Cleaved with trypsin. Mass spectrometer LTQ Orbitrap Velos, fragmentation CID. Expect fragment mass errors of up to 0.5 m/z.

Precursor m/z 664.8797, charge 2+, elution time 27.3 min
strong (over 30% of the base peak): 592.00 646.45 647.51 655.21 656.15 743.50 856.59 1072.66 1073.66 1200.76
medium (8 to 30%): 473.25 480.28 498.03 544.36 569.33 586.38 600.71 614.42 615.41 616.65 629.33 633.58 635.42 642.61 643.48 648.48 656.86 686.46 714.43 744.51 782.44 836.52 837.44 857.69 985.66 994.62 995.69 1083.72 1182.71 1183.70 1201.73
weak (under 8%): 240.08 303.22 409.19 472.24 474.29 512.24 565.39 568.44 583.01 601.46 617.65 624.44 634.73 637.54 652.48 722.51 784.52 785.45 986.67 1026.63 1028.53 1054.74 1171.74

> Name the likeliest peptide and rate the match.
KQSELGAAAGLGVK
P(correct): 0.99

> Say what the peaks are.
[(656.15, "precursor-H2O++"), (1072.66, "y12"), (743.50, "y9"), (592.00, "b13++ or y13-H2O++"), (856.59, "y10"), (1200.76, "y13"), (1073.66, "y12 isotope"), (1183.70, "y13-NH3"), (615.41, "y7 or a6"), (744.51, "y9 isotope"), (473.25, "b4"), (586.38, "b5"), (1201.73, "y13 isotope"), (714.43, "b7"), (1182.71, "b13"), (857.69, "y10 isotope"), (985.66, "y11"), (544.36, "y6"), (686.46, "y8"), (569.33, "b5-NH3"), (1083.72, "b12"), (1026.63, "b11"), (568.44, "b5-H2O"), (1054.74, "y12-H2O"), (785.45, "b8"), (986.67, "y11 isotope"), (303.22, "y3"), (474.29, "b4 isotope"), (240.08, "b2-NH3")]

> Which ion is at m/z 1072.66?
The m/z 1072.66 peak is y12, meaning the last 12 residues (SELGAAAGLGVK), charge 1+.

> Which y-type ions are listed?
y3, y6, y8, y9, y10, y11, y12 and y13.

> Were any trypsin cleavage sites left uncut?
Missed after K1; count 1.

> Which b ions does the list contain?
b4, b5, b7, b8, b11, b12 and b13.